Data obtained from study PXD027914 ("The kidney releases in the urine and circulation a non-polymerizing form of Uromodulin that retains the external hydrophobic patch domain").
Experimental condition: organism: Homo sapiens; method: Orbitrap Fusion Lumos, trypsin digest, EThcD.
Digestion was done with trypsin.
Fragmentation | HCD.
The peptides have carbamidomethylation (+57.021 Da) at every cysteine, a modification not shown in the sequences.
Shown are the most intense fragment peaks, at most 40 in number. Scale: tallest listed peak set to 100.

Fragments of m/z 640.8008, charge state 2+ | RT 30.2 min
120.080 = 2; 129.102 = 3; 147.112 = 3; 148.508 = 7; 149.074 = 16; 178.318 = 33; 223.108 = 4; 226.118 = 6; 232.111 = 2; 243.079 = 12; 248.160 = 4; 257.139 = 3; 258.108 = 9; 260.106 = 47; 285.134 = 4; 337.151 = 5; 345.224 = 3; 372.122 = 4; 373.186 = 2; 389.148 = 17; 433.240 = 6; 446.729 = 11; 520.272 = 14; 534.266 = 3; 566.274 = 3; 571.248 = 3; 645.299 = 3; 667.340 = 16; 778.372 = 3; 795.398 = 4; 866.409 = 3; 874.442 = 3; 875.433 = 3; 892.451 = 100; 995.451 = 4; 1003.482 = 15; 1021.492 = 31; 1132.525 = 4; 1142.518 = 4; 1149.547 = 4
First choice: MQEPQFSGQTK [0.99]
Mods: none; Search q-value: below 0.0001
Fragment ions: F immonium = 120.080; y1-H2O = 129.102; y1 = 147.112; int(PQ) = 226.118; a2 = 232.111; b2-NH3 = 243.079; y2 = 248.160; int(QE) = 258.108; b2 = 260.106; b3-NH3 = 372.122; int(PQF) = 373.186; b3 = 389.148; y4 = 433.240; y8²⁺ = 446.729; y5 = 520.272; y10-H2O²⁺ = 566.274; int(PQFSGQ) = 645.299; y6 = 667.340; y7-NH3 = 778.372; y7 = 795.398; y8-H2O = 874.442; y8 = 892.451; y9-H2O = 1003.482; y9 = 1021.492; y10-NH3 = 1132.525; y10 = 1149.547